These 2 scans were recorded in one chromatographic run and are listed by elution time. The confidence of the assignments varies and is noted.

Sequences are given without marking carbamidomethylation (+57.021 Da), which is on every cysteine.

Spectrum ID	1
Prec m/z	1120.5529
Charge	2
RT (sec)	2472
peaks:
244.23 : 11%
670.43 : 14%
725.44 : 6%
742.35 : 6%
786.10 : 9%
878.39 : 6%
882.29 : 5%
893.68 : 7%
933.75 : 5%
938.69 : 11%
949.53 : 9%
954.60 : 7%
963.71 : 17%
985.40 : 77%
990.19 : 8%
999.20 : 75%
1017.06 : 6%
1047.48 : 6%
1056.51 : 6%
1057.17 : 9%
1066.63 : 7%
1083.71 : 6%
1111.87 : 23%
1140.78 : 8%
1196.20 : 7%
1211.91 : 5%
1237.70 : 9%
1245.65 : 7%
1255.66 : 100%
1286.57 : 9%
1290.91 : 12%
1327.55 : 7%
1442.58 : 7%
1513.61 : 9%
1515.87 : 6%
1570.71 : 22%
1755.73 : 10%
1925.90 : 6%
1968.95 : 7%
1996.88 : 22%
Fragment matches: -
Proposed sequence: no reliable match
Precursor neutral mass: 2239.091 Da

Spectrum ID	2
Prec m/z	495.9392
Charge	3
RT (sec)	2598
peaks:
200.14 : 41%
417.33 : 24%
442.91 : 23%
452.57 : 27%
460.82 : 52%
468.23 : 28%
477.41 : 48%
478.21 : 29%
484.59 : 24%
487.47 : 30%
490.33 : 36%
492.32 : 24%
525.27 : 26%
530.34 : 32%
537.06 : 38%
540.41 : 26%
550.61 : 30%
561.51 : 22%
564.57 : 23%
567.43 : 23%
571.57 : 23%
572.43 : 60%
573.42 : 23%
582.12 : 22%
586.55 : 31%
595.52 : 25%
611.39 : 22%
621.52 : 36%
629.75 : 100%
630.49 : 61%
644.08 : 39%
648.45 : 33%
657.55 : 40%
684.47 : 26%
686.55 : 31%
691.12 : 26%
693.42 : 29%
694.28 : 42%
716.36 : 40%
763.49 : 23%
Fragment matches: 572.43 y11++, 200.14 a2, 716.36 y6, 537.06 y10++, 490.33 precursor-H2O+++, 530.34 y4, 686.55 y13++, 417.33 y3, 611.39 y5-H2O
Proposed sequence: NLDAGGNKSVLLER (prob. 0.90)
Chemical formula: C62H108N20O22; Bonds covered: 6 of 13; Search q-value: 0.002; Precursor neutral mass: 1484.796 Da; Order not fixed by the main ion series: L2-D3, G5-K8, S9-V10, L12-R14

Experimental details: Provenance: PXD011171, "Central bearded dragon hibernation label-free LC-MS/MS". Material from Pogona vitticeps was analysed. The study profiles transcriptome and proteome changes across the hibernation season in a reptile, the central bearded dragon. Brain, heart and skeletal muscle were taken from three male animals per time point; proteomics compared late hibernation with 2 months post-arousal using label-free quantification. Enzymatic digestion was performed using trypsin. What were the spectra measured on? Orbitrap Fusion Lumos. The fragment scans are low resolution (about ±0.5 m/z).